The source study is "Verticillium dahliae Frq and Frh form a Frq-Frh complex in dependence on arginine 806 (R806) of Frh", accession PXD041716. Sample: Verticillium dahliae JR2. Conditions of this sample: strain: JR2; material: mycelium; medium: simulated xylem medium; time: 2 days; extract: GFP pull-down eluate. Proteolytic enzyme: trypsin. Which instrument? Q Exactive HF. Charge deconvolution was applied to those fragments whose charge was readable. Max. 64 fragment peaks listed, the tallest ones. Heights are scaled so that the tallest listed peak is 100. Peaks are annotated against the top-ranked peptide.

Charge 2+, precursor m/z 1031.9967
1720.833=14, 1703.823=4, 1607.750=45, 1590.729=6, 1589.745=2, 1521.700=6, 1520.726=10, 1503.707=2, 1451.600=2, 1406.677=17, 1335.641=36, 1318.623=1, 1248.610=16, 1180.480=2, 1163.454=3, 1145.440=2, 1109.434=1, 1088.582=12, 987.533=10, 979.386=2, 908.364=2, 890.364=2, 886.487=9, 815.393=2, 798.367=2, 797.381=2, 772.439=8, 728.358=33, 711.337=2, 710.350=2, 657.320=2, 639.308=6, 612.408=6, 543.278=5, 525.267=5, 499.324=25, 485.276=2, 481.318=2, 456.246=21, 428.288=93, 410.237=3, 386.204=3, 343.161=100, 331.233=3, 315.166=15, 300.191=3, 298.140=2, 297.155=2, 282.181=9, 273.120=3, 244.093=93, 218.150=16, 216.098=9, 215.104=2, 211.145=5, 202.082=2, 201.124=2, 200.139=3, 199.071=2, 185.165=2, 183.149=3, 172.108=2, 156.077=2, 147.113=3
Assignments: 147.11: y1 +K; 218.15: y2 +A; 331.23: y3 +L; 428.29: y4 +P; 499.32: y5 +A; 612.41: y6 +L; 772.44: y7 +C(cam); 886.49: y8 +N; 987.53: y9 +T; 1088.58: y10 +T; 1248.61: y11 +C(cam); 1335.64: y12 +S; 1406.68: y13 +A; 1520.73: y14 +N; 1607.75: y15 +S; 1720.83: y16 +I; 244.09: b2 +(cam)-AD; 343.16: b3 +V; 456.25: b4 +I; 543.28: b5 +S; 657.32: b6 +N; 728.36: b7 +A; 815.39: b8 +S; 1451.60: b13; 200.14: y2-18; 201.12: y2-17; 1318.62: y12-17; 1503.71: y14-17; 1589.75: y15-18; 1590.73: y15-17; 1703.82: y16-17; 525.27: b5-18; 639.31: b6-18; 710.35: b7-18; 711.34: b7-17; 797.38: b8-18; 798.37: b8-17; 216.10: a2; 315.17: a3; 183.15: internal PL-28; 202.08: internal SN; 211.15: internal PL; 215.10: internal DV; 273.12: internal SNA; 282.18: internal LAP; 300.19: internal VIS; 386.20: internal ISNA
Likeliest peptide: (cam)-ADVISNASC(cam)TTNC(cam)LAPLAK
Certainty: 0.70
Neutral mass: 2061.979 Da